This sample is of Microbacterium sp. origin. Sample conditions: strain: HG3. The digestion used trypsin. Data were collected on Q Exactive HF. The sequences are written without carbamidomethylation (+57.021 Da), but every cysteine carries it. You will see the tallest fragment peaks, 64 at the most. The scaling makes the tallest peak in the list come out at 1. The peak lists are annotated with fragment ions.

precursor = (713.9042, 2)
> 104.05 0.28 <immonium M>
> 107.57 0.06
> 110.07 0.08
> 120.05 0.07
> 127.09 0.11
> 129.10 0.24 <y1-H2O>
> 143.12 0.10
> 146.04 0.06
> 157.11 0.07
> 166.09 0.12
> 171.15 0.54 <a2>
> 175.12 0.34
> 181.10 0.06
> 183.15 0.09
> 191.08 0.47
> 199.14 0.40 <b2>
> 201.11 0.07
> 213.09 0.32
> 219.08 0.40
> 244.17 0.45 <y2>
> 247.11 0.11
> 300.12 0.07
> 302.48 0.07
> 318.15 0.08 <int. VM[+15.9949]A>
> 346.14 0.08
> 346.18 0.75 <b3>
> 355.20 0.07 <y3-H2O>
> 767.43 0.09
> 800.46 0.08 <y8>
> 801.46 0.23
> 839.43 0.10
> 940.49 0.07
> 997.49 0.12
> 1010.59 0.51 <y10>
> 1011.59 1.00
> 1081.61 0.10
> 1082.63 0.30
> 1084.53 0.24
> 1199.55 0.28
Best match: VVM[+15.9949]APLGGLTVEPK [fairly high, 90%]
Formula: C64H111N15O19S | Calculated monoisotopic mass: 1425.7901 Da | Error: +2.6 ppm | Share of listed intensity explained: 39%